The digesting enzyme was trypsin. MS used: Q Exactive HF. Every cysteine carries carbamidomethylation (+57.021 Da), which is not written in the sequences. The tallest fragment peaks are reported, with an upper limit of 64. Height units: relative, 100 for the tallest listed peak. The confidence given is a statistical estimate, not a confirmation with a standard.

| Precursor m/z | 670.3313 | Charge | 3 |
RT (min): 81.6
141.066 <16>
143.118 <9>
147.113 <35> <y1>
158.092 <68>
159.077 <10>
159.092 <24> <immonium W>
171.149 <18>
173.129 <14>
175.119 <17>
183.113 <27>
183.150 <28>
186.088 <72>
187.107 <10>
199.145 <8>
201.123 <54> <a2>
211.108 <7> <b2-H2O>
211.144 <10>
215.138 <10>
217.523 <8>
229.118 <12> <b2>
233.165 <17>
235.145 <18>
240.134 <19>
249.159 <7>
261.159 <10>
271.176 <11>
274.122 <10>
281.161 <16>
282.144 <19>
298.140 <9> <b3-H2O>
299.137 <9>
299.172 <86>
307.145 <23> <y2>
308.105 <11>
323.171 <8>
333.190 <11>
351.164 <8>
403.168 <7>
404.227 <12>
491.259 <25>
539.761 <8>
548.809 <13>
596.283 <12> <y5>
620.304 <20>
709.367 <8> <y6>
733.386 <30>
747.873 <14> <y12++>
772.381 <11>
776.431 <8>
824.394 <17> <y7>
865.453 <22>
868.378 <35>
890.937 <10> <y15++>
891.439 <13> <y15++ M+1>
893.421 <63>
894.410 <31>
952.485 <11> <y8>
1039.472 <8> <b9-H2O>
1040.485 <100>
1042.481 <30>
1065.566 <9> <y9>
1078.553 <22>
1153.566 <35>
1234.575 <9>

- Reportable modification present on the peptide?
  No reportable modification.

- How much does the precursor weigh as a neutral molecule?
  2007.972 Da, which is the difference m/z − 1.00728 multiplied by 3.

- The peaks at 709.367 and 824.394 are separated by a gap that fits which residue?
  The spacing of 115.027 matches aspartate (D), whose residue mass is 115.027.

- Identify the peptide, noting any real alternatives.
  EVSAQWDQLKDLAAFCK - 99%
Likely interfering peptide: NALFCLESAWK, charge 2, m/z 669.83; its peaks: 186.088 = b2, 299.172 = b3, 333.190 = y2, 404.227 = y3, 491.259 = y4, 620.304 = y5, 733.386 = y6, 893.421 = y7, 1040.485 = y8, 1153.566 = y9